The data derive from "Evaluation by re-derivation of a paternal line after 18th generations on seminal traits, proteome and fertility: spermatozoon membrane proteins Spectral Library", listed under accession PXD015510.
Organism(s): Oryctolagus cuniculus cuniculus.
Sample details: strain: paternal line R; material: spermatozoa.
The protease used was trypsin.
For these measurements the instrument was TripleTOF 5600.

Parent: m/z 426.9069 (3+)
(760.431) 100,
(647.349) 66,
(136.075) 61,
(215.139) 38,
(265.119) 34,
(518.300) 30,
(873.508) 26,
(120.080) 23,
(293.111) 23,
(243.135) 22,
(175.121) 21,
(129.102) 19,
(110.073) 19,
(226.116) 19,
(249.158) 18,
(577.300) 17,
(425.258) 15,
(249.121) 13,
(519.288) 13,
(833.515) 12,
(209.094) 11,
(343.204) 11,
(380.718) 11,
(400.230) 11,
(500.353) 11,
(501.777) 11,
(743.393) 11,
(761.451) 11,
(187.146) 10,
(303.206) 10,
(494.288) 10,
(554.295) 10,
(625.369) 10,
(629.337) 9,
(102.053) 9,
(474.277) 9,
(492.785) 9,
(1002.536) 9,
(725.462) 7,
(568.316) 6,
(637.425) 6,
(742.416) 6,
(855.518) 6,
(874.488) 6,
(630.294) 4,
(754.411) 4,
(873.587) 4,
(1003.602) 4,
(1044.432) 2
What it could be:
- LYEILETNKR, probability 99%
Molecular formula: C57H95N15O18; Theoretical neutral mass: 1277.6980 Da; Precursor mass error: +0.7 ppm; Cleavages seen: 6 of 9; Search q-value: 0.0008; Protein: Solute carrier family 9 member C2 (putative) (SLC9C2, G1T912); Neutral mass: 1277.699 Da
Interpreted peaks:
760.43	y6
647.35	y5
136.08	imm. Y
215.14	int. EI-CO
265.12	int. YE-CO
518.30	y4
873.51	y7
293.11	int. YE
243.14	int. EI
175.12	y1
249.16	a2
519.29	b4
380.72	y6++
400.23	y3-NH3
501.78	y8++
743.39	b6-H2O
629.34	y5-H2O
492.79	y8-H2O++
742.42	y6-H2O
855.52	y7-H2O